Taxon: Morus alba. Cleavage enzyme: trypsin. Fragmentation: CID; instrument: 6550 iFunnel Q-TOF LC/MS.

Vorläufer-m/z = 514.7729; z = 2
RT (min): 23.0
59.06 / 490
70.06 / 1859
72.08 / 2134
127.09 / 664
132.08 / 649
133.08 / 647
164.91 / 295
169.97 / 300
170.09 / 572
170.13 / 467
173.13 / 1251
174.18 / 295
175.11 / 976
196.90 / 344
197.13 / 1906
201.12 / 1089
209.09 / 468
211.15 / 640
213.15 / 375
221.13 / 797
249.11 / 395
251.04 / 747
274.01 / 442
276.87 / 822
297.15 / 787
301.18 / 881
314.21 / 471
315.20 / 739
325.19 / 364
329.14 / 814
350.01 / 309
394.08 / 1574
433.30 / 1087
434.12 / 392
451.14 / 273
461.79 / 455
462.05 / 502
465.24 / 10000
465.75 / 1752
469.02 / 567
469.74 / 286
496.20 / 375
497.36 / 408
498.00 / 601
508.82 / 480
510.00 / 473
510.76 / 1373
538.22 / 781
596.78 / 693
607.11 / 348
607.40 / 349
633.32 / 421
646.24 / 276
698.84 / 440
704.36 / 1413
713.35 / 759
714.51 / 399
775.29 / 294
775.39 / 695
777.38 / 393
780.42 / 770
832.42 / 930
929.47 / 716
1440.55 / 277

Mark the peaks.
633.32,y5
704.36,y6 +A
775.39,y7 +A
832.42,y8 +G
929.47,y9 +P
465.24,y9(2+)
197.13,b2 +VP
325.19,b4 +GA
70.06,immonium P
72.08,immonium V

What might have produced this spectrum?
VPGAAEESIR
Estimated confidence: confident

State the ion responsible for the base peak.
Assignment for m/z 465.24: y9(2+), i.e. the last 9 residues (PGAAEESIR), charge 2+.

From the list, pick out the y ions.
y5, y6, y7, y8 and y9.

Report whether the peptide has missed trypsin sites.
Zero.

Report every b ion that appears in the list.
b2 and b4.